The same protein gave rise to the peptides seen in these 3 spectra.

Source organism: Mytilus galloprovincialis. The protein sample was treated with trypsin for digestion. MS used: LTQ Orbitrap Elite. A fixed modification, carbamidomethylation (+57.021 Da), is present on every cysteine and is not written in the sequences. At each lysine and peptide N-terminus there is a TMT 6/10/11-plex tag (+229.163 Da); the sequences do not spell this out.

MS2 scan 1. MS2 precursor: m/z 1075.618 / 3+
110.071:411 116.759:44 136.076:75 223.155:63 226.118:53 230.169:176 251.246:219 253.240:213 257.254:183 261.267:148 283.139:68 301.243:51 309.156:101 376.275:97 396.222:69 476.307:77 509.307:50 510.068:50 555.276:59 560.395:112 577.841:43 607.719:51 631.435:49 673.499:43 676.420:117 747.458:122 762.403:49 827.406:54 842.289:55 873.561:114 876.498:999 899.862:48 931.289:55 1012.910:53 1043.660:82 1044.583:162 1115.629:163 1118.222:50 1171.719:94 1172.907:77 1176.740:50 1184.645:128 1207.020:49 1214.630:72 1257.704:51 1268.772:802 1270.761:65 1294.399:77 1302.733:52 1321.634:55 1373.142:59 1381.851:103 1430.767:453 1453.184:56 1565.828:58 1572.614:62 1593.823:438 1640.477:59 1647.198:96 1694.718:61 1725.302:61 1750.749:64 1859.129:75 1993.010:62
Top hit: VFISAEPAASVEYHIIPQGILEAAIK (99%)
Interpreted peaks: [(376.275, "y1"), (560.395, "y3"), (631.435, "y4"), (873.561, "y6"), (1043.660, "y8"), (1171.719, "y9"), (1268.772, "y10"), (1381.851, "y11"), (476.307, "b2"), (676.420, "b4"), (747.458, "b5"), (876.498, "b6"), (1044.583, "b8"), (1115.629, "b9"), (1430.767, "b12"), (1593.823, "b13"), (1184.645, "b10-H2O"), (301.243, "a1"), (1565.828, "a13"), (226.118, "int PQ"), (283.139, "int PQG"), (396.222, "int IPQG"), (509.307, "int PQGIL"), (555.276, "int PAASVE"), (110.071, "Imm-H"), (136.076, "Imm-Y"), (230.169, "whole tag")]

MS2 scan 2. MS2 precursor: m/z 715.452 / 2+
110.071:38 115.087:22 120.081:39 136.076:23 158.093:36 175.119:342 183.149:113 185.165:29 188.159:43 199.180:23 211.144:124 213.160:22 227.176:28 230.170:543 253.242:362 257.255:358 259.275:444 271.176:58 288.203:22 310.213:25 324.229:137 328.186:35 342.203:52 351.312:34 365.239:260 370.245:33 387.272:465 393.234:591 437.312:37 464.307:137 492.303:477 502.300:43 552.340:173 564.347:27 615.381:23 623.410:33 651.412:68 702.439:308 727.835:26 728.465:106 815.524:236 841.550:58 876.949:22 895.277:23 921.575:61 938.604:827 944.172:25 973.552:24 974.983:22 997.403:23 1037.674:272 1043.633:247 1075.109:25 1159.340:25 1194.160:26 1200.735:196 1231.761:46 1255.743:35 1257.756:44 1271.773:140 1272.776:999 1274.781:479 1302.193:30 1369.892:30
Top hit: YVPILLDVLR (99%)
Interpreted peaks: [(175.119, "y1"), (288.203, "y2"), (387.272, "y3"), (502.300, "y4"), (615.381, "y5"), (728.465, "y6"), (841.550, "y7"), (938.604, "y8"), (1037.674, "y9"), (393.234, "b1"), (492.303, "b2"), (702.439, "b4"), (815.524, "b5"), (1043.633, "b7"), (158.093, "y1-NH3"), (271.176, "y2-NH3"), (370.245, "y3-NH3"), (921.575, "y8-NH3"), (365.239, "a1"), (464.307, "a2"), (183.149, "int PI-CO"), (185.165, "int VL-CO"), (199.180, "int IL-CO"), (211.144, "int PI"), (213.160, "int VL"), (227.176, "int IL"), (310.213, "int VPI"), (324.229, "int PIL"), (328.186, "int LDV"), (342.203, "int LLD"), (437.312, "int PILL"), (552.340, "int PILLD"), (651.412, "int PILLDV"), (136.076, "Imm-Y"), (230.170, "whole tag")]

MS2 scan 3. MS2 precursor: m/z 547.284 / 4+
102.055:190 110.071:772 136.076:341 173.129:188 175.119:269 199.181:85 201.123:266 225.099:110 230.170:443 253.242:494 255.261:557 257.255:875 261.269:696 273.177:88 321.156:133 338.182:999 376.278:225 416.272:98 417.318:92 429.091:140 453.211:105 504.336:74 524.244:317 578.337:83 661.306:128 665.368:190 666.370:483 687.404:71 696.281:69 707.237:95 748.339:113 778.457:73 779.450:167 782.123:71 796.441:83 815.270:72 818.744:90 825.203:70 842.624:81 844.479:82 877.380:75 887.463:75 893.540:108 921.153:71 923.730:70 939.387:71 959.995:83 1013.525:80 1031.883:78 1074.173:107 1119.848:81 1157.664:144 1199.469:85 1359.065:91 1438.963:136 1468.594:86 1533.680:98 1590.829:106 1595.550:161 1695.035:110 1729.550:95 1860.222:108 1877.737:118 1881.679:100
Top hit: KLETYSEESHADYR (99%)
Interpreted peaks: [(175.119, "y1"), (338.182, "y2"), (453.211, "y3"), (524.244, "y4"), (661.306, "y5"), (748.339, "y6"), (877.380, "y7"), (321.156, "y2-NH3"), (1468.594, "y12-H2O"), (102.055, "Imm-E"), (110.071, "Imm-H"), (136.076, "Imm-Y"), (230.170, "whole tag")]

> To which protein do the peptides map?
Dynein heavy chain, axonemal (MGAL_10B018576, A0A8B6FGA8).